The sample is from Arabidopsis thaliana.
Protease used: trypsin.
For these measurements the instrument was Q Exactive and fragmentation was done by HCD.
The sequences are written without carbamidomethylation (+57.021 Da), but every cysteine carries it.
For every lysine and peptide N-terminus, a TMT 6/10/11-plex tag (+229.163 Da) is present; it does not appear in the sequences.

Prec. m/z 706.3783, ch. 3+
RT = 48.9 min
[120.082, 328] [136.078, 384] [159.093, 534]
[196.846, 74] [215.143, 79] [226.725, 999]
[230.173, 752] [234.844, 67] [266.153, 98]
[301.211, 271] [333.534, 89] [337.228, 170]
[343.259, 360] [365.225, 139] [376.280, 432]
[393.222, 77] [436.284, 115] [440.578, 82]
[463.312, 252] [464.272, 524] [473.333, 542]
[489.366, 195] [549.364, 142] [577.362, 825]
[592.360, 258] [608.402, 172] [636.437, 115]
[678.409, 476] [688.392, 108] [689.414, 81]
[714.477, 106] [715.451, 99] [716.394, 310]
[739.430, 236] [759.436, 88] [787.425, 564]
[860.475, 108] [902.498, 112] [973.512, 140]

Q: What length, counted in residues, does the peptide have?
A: Residues: 14.

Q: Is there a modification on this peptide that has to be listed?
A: No modification to report.

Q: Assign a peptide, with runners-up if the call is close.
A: TQDAAAWLEYFESK
Estimated probability: 99%
Could also be: none in contention

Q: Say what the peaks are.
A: 230.173 -> intact tag, 787.425 -> b6, 159.093 -> immonium W, 376.280 -> y1, 136.078 -> immonium Y, 120.082 -> immonium F, 716.394 -> b5, 592.360 -> y3, 463.312 -> y2, 739.430 -> y4, 973.512 -> b7, 902.498 -> y5, 688.392 -> a5, 759.436 -> a6

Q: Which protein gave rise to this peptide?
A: Protein REDUCED CHLOROPLAST COVERAGE 2 (REC2, F4JKH6), residues 1101 to 1114 (other genes whose proteins hold it: 9).

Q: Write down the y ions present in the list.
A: y1, y2, y3, y4 and y5.

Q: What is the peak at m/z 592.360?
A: m/z 592.360 is assigned as y3, that is, the last 3 residues (ESK), charge 1+.

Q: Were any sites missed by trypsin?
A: No missed cleavages.